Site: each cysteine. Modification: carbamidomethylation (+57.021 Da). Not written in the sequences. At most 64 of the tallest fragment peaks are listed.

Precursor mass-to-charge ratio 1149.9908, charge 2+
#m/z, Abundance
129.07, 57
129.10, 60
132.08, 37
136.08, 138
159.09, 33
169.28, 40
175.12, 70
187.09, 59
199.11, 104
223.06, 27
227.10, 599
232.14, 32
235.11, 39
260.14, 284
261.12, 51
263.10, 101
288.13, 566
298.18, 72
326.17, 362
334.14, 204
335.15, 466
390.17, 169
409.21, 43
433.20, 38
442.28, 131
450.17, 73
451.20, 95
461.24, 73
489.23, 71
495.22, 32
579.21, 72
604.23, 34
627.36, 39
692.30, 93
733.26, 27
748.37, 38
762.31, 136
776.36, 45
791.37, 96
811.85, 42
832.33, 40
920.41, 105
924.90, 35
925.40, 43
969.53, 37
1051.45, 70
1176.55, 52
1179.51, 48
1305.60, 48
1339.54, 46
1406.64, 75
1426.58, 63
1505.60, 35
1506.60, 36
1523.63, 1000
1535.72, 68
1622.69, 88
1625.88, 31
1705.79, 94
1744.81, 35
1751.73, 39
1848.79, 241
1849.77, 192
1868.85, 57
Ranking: {"TWYPEVPSCQMEVLEDCR": "99%"}
Formula: C98H147N25O33S3
Theoretical neutral mass: 2297.9755 Da
Explained intensity: 74%
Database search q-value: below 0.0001
Neutral mass: 2297.967 Da
Order taken from the database: T1-W2
Explained peaks:
* 136.08 = Imm-Y
* 159.09 = Imm-W
* 175.12 = y1
* 199.11 = int(PE-CO)
* 227.10 = int(PE)
* 260.14 = a2
* 261.12 = int(YP)
* 288.13 = b2
* 326.17 = int(PEV)
* 335.15 = y2
* 390.17 = int(YPE)
* 450.17 = y3
* 451.20 = b3
* 489.23 = int(YPEV)
* 579.21 = y4
* 692.30 = y5
* 748.37 = a6
* 762.31 = y12++
* 776.36 = b6
* 791.37 = y6
* 811.85 = y13++
* 920.41 = y7
* 924.90 = y15++
* 925.40 = y15++ iso1
* 1051.45 = y8
* 1179.51 = y9
* 1339.54 = y10
* 1426.58 = y11
* 1505.60 = y12-H2O
* 1506.60 = y12-NH3
* 1523.63 = y12
* 1622.69 = y13
* 1751.73 = y14
* 1848.79 = y15

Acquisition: The sample originates from Mus musculus. The sample: material: male germ cells; time: round spermatids; fraction: fraction 1. Proteins were subjected to digestion with trypsin. Spectra were recorded on Q Exactive HF using HCD fragmentation.